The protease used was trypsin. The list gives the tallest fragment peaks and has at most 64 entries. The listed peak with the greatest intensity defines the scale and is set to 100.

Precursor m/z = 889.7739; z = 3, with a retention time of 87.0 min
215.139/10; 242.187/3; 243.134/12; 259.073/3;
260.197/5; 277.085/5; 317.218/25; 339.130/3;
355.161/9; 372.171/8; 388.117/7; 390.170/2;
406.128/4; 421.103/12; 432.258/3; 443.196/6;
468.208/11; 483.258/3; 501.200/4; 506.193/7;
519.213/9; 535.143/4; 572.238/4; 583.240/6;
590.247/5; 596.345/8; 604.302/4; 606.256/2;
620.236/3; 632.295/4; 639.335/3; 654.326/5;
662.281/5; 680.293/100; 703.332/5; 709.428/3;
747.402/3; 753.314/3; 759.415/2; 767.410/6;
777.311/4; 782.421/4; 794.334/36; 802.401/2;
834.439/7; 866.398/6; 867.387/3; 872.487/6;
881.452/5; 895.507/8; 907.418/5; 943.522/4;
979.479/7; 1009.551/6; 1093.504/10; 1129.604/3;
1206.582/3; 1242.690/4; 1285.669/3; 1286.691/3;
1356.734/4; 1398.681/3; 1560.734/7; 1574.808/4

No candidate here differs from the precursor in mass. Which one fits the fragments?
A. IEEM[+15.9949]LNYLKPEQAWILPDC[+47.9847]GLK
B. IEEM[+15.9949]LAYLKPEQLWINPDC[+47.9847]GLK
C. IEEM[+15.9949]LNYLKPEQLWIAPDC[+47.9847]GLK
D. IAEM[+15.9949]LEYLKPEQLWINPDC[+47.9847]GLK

IEEM[+15.9949]LAYLKPEQLWINPDC[+47.9847]GLK, labeled B.

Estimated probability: 0.90
Marked peaks: a2 = 215.139, y2-H2O = 242.187, b2 = 243.134, internal EM[+15.9949]-H2O = 259.073, y2 = 260.197, internal EM[+15.9949] = 277.085, y3 = 317.218, internal PEQ = 355.161, b3 = 372.171, internal EEM[+15.9949]-H2O = 388.117, internal EM[+15.9949]L = 390.170, internal EEM[+15.9949] = 406.128, internal PDC[+47.9847]G = 421.103, y4 = 468.208, internal KPEQ = 483.258, b4-H2O = 501.200, b4 = 519.213, y5 = 583.240, a5 = 604.302, b5 = 632.295, b6-CH4SO = 639.335, internal PEQLW = 654.326, y6-H2O = 662.281, y6 = 680.293, b6 = 703.332, internal PEQLWI = 767.410, y7-NH3 = 777.311, y7 = 794.334, b7-CH4SO = 802.401, b7 = 866.398, y8 = 907.418, b8 = 979.479, y9 = 1093.504, y10 = 1206.582, y13 = 1560.734, b13 = 1574.808